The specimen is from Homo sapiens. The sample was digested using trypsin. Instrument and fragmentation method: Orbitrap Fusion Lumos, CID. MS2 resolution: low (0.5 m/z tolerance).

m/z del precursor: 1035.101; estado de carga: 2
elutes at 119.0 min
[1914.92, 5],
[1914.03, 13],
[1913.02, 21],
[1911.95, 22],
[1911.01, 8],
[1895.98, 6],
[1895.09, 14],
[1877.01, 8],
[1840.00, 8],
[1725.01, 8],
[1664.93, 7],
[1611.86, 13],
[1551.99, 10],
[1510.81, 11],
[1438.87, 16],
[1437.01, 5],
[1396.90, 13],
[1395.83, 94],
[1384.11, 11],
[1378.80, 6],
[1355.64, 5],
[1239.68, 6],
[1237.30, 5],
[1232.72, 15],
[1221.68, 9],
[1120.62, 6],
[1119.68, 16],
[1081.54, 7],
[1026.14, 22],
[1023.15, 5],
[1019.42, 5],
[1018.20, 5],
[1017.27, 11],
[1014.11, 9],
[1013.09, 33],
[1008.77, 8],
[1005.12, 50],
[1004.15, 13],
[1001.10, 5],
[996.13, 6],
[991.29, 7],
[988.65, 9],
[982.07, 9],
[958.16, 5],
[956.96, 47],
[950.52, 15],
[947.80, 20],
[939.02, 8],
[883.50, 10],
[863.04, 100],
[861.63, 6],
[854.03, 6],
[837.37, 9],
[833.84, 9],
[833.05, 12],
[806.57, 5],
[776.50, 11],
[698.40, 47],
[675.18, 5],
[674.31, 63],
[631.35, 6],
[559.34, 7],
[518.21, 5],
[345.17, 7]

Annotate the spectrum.
518.21 → y4
631.35 → y5 +I
988.65 → y6 +K[TMT6plex]
1119.68 → y7 +M
1232.72 → y8 +L
1395.83 → y9 +Y
698.40 → y9 2+
1510.81 → y10 +D
1611.86 → y11 +T
806.57 → y11 2+
1725.01 → y12 +L
863.04 → y12 2+
345.17 → b1 +[TMT6plex]-D
559.34 → b3 +LT
674.31 → b4 +D
837.37 → b5 +Y
950.52 → b6 +L
1081.54 → b7 +M
1438.87 → b8 +K[TMT6plex]
1551.99 → b9 +I
776.50 → b9 2+
1664.93 → b10 +L
833.05 → b10 2+
883.50 → b11 2+ +T
1895.09 → b12 +E
1378.80 → y9-NH3
854.03 → y12-H2O 2+
1877.01 → b12-H2O
1026.14 → parent-H2O 2+
675.18 → b4 isotope
1120.62 → y7 isotope
1396.90 → y9 isotope
1895.98 → b12 isotope

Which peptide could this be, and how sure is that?
[TMT6plex]-DLTDYLMK[TMT6plex]ILTER, probability 0.99

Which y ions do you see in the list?
y4, y5, y6, y7, y8, y9, y10, y11 and y12.

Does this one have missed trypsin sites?
1 missed: after K8.